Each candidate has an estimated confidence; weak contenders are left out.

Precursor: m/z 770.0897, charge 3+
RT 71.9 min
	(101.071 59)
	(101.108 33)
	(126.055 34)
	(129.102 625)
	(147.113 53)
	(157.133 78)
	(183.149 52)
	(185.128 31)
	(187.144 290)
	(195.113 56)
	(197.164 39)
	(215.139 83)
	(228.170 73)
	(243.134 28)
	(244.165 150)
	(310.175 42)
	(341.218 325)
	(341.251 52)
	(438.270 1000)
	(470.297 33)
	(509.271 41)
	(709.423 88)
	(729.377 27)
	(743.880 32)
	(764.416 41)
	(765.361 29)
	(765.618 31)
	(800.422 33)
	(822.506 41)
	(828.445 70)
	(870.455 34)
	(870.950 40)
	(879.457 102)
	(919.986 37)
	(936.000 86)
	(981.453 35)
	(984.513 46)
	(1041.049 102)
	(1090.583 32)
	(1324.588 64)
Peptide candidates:
  KVLEGDSVKLEC[Carbamidomethyl]QISAIPPPK: 99%
Modified residues: carbamidomethylation on C12
Precursor error: -1.5 ppm
Intensity explained: 83%
Protein: Myotilin (MYOT, Q9UBF9)
Protein positions: 359-379
Species: Homo sapiens
Precursor neutral mass: 2307.247 Da
Order not fixed by the main ion series: G5-S7, K9-Q13, S15-A16
Peaks accounted for: 101.071 Q immonium; 101.108 a1; 129.102 y1-18; 147.113 y1; 157.133 int AI-28; 185.128 int AI; 195.113 int PP; 215.139 int LE-28; 228.170 b2; 243.134 int LE; 244.165 y2; 341.218 y3; 341.251 b3; 438.270 y4; 470.297 b4; 709.423 y7; 729.377 b7; 743.880 b13^2; 764.416 p-17^3; 800.422 b14^2; 822.506 y8; 828.445 b8; 870.455 b16-18^2; 870.950 b16-17^2; 879.457 b16^2; 919.986 y17^2; 936.000 b17^2; 1041.049 y19^2; 1090.583 y20^2

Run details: The sample material stems from Homo sapiens. Sample details: method: strong cation exchange fractionation; extract: strong cation exchange peptide fraction; fraction: SCX fraction 5. Digestion protease: trypsin. Note that fragmentation was by HCD.